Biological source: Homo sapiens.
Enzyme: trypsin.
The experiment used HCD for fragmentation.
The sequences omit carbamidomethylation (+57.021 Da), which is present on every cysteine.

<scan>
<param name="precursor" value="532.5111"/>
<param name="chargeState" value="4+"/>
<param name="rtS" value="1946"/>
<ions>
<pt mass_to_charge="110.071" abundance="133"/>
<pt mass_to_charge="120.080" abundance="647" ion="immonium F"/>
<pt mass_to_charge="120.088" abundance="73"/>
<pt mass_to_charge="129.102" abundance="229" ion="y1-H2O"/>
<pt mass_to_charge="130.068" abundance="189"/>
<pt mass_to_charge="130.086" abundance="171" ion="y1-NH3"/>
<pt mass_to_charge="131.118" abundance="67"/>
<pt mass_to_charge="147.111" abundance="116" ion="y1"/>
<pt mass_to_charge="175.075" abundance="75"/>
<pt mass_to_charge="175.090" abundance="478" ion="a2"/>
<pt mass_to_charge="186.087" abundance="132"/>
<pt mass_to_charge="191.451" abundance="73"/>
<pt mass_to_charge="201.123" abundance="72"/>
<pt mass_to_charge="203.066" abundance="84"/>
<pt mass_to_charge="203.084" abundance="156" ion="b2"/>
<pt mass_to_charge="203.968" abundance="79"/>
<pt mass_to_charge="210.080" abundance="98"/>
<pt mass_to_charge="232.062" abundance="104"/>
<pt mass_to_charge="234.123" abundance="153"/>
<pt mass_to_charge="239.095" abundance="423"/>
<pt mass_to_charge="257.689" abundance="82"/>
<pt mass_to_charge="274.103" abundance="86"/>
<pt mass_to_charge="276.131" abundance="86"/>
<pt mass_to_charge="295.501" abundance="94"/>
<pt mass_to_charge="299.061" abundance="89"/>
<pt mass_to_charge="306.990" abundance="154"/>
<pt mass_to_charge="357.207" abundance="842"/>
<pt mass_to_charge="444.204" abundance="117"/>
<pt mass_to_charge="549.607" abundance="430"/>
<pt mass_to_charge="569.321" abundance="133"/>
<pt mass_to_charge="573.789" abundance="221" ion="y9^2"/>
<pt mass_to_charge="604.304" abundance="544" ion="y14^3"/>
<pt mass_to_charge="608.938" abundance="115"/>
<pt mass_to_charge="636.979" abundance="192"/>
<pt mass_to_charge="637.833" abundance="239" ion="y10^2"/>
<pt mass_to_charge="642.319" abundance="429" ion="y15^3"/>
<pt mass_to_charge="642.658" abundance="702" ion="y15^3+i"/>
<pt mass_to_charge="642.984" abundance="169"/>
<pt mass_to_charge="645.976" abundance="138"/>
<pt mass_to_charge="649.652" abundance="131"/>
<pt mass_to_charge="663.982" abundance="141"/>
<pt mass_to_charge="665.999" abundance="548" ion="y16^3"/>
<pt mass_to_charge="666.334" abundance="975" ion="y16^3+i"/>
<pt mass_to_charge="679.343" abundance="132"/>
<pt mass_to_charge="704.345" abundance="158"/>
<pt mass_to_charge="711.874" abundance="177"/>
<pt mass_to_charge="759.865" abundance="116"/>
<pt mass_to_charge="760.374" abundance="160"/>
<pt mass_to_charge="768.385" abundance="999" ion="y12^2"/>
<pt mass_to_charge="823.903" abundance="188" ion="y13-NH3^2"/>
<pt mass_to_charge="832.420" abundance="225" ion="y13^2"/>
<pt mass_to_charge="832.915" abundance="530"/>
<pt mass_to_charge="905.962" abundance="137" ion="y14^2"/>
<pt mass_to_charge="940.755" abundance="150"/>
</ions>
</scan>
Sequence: MANFQNFKPRSNREEMK (99%)
Modified residues: none
Precursor error: +0.2 ppm
Share of listed intensity explained: 53%
Bonds covered: 8 of 16
Protein match: Hypoxia-inducible factor 1-alpha inhibitor (HIF1AN, Q9NWT6)
Location: 108-124